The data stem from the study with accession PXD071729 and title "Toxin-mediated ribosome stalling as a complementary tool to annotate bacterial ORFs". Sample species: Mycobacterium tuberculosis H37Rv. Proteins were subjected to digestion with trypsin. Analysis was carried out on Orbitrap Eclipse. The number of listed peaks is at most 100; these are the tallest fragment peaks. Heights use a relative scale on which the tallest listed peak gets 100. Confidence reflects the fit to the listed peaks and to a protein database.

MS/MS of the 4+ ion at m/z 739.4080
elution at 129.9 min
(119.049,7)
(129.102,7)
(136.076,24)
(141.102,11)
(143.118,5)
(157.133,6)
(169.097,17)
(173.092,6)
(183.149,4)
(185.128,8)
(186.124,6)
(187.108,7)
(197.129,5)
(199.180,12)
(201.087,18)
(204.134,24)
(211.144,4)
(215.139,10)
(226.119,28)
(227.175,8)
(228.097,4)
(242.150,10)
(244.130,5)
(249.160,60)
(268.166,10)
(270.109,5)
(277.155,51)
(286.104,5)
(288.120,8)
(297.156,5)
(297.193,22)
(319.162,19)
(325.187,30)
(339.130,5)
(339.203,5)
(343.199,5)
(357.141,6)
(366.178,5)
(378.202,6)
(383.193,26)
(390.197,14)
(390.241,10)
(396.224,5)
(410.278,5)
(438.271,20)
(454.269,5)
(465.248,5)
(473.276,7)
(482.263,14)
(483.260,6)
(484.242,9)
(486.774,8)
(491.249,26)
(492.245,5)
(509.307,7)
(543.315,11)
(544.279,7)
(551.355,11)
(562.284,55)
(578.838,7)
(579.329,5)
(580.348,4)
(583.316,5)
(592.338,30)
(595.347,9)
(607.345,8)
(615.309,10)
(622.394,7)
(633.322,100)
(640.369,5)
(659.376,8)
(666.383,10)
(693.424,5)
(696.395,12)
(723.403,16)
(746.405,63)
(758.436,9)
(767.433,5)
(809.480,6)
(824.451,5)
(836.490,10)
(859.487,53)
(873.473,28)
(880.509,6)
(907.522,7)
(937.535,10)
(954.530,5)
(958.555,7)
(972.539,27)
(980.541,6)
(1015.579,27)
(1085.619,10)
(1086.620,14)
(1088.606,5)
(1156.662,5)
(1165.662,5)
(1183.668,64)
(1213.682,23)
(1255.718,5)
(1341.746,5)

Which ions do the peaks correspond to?
204.13	y2
319.16	y3
390.20	y4
491.25	y5
562.28	y6
633.32	y7
746.41	y8
859.49	y9
958.56	y10
1015.58	y11
1086.62	y12
1183.67	y13
592.34	y13 2+
1341.75	y15
277.16	b2
390.24	b3
659.38	b6
873.47	b8
972.54	b9
1085.62	b10
1156.66	b11
1213.68	b12
129.10	y1-H2O
186.12	y2-H2O
187.11	y2-NH3
544.28	y6-H2O
615.31	y7-H2O
1165.66	y13-H2O
473.28	b4-H2O
954.53	b9-H2O
249.16	a2
141.10	internal PA-CO
157.13	internal LA-CO
169.10	internal PA
173.09	internal AT
185.13	internal LA
197.13	internal IT-H2O
199.18	internal LI-CO
201.09	internal AE
215.14	internal IT
226.12	internal PAG
227.18	internal LI
242.15	internal LAG
244.13	internal AAT
268.17	internal PAV
270.11	internal AES-H2O
288.12	internal AES
297.16	internal APAG
325.19	internal PAGV
383.19	internal PAVD
438.27	internal PAGVL
482.26	internal PAVDV
551.36	internal PAGVLI
595.35	internal PAVDVL
136.08	immonium Y

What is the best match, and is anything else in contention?
YLITPAVDVLAGLAESSAPAGVLIAATADGK
Match confidence: 99%

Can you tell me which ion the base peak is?
That's y7 at m/z 633.322, in other words the last 7 residues (AATADGK), charge 1+.

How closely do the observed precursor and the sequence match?
Theoretical m/z 739.4076; mass error +0.6 ppm.